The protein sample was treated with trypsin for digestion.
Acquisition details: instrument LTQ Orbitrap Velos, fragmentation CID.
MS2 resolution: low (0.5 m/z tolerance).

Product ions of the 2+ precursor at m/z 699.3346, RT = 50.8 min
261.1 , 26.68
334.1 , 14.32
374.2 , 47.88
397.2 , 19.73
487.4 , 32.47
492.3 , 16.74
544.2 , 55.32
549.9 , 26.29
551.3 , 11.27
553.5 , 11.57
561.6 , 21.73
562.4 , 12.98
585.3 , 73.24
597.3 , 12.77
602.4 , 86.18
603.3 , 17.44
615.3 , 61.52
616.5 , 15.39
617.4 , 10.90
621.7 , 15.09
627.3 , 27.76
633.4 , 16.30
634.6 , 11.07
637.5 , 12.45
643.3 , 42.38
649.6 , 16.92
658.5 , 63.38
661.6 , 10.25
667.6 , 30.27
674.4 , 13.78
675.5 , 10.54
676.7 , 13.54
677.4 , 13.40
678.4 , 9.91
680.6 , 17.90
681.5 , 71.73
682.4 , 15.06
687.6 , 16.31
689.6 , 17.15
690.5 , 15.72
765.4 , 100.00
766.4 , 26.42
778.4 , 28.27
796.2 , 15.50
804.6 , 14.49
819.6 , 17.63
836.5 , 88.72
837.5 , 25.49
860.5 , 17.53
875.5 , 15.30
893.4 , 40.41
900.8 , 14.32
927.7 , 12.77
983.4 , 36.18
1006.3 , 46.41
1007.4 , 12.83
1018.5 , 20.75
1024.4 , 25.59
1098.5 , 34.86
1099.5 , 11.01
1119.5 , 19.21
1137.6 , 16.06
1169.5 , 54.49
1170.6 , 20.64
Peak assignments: 261.1 (y2+); 374.2 (y3+); 397.2 (b4-H2O+); 487.4 (y4+); 492.3 (y8++); 544.2 (b5-H2O+); 549.9 (y9++); 585.3 (y10++ or y5-NH3+); 602.4 (y5+); 603.3 (y5+ iso1); 633.4 (b6+); 765.4 (y6+); 766.4 (y6+ iso1); 778.4 (b7-H2O+); 796.2 (b7+); 836.5 (y7+); 837.5 (y7+ iso1); 893.4 (b8-H2O+); 983.4 (y8+); 1024.4 (b9+); 1098.5 (y9+); 1099.5 (y9+ iso1); 1119.5 (b10-H2O+); 1137.6 (b10+); 1169.5 (y10+); 1170.6 (y10+ iso1)
Proposed sequence: EVADM[Oxidation]AYDIINK
Probability correct: 99%
Modified residues: oxidation on M5; Molecular formula: C60H96N14O22S; Monoisotopic mass: 1396.6544 Da; Mass error: +0.2 ppm; Explained intensity: 55%; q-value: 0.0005; Neutral mass: 1396.655 Da